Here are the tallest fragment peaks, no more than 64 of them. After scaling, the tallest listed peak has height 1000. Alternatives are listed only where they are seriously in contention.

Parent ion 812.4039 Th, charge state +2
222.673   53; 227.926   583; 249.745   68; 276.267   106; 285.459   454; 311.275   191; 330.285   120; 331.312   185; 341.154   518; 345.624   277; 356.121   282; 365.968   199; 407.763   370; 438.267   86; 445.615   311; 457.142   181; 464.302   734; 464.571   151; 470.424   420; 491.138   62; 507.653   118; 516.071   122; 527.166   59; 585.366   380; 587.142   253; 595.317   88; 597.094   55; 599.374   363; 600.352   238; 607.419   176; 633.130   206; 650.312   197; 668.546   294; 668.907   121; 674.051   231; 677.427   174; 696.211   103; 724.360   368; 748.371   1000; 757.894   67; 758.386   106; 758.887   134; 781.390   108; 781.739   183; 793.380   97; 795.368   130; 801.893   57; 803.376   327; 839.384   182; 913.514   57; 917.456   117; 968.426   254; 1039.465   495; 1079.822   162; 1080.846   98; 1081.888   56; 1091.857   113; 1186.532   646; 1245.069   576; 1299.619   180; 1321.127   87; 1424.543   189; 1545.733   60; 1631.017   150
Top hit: GAPVIFAEDEEYKR, very strong, 99%
Modified residues: none; Bond coverage: 8 of 13; Precursor neutral mass: 1622.793 Da
Ion assignments:
222.673   53 "n/a"; 227.926   583 "n/a"; 249.745   68 "n/a"; 276.267   106 "n/a"; 285.459   454 "n/a"; 311.275   191 "n/a"; 330.285   120 "n/a"; 331.312   185 "n/a"; 341.154   518 "n/a"; 345.624   277 "n/a"; 356.121   282 "n/a"; 365.968   199 "n/a"; 407.763   370 "n/a"; 438.267   86 "b(5)"; 445.615   311 "n/a"; 457.142   181 "n/a"; 464.302   734 "n/a"; 464.571   151 "n/a"; 470.424   420 "n/a"; 491.138   62 "n/a"; 507.653   118 "n/a"; 516.071   122 "n/a"; 527.166   59 "n/a"; 585.366   380 "n/a"; 587.142   253 "n/a"; 595.317   88 "y(4)"; 597.094   55 "n/a"; 599.374   363 "n/a"; 600.352   238 "n/a"; 607.419   176 "n/a"; 633.130   206 "n/a"; 650.312   197 "y(10) 2+"; 668.546   294 "n/a"; 668.907   121 "n/a"; 674.051   231 "n/a"; 677.427   174 "n/a"; 696.211   103 "n/a"; 724.360   368 "y(5)"; 748.371   1000 "y(12) 2+"; 757.894   67 "n/a"; 758.386   106 "n/a"; 758.887   134 "n/a"; 781.390   108 "n/a"; 781.739   183 "n/a"; 793.380   97 "n/a"; 795.368   130 "n/a"; 801.893   57 "n/a"; 803.376   327 "n/a"; 839.384   182 "y(6)"; 913.514   57 "n/a"; 917.456   117 "n/a"; 968.426   254 "y(7)"; 1039.465   495 "y(8)"; 1079.822   162 "n/a"; 1080.846   98 "n/a"; 1081.888   56 "n/a"; 1091.857   113 "n/a"; 1186.532   646 "y(9)"; 1245.069   576 "n/a"; 1299.619   180 "y(10)"; 1321.127   87 "n/a"; 1424.543   189 "n/a"; 1545.733   60 "n/a"; 1631.017   150 "n/a"

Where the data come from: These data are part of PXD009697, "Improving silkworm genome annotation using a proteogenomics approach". Organism: Bombyx mori. The proteins underwent trypsin digestion. Data acquired on LTQ Orbitrap.